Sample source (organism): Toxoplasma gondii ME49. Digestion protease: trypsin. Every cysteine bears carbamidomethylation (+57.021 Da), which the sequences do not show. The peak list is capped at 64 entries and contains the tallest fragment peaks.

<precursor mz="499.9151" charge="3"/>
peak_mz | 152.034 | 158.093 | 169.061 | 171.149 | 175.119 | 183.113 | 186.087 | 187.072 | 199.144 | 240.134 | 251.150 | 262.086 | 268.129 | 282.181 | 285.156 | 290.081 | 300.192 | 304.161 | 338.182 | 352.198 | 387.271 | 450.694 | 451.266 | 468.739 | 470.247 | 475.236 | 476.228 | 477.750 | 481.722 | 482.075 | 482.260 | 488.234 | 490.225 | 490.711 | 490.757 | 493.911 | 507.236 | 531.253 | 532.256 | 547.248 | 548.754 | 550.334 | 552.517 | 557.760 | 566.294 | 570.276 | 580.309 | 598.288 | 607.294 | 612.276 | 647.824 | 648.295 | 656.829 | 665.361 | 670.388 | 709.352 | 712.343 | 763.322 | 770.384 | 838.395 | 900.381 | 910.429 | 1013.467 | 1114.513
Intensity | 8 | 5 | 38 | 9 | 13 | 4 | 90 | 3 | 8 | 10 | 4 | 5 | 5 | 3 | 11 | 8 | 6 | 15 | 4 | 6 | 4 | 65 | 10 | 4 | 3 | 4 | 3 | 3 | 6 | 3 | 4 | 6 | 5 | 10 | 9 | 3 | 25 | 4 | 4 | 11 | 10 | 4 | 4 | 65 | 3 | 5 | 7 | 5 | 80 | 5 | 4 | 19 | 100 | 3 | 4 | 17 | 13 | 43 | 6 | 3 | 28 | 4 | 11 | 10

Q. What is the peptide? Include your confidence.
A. GQVVTLHDTGGEER (99%)

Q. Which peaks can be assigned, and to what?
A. 158.093 is a2, 169.061 is b2-NH3, 171.149 is VV-CO internal, 175.119 is y1, 186.087 is b2, 187.072 is GE internal, 199.144 is VV internal, 251.150 is LH internal, 268.129 is b3-NH3, 282.181 is VVT-H2O internal, 285.156 is b3, 300.192 is VVT internal, 304.161 is y2, 352.198 is TLH internal, 450.694 is y8(2+), 451.266 is VTLH internal, 490.225 is y4, 493.911 is prec-H2O(3+), 507.236 is y9(2+), 547.248 is y5, 548.754 is y10-H2O(2+), 557.760 is y10(2+), 598.288 is y11-H2O(2+), 607.294 is y11(2+), 647.824 is y12-H2O(2+), 648.295 is y6, 656.829 is y12(2+), 712.343 is y13-NH3(2+), 763.322 is y7, 900.381 is y8, 1013.467 is y9, 1114.513 is y10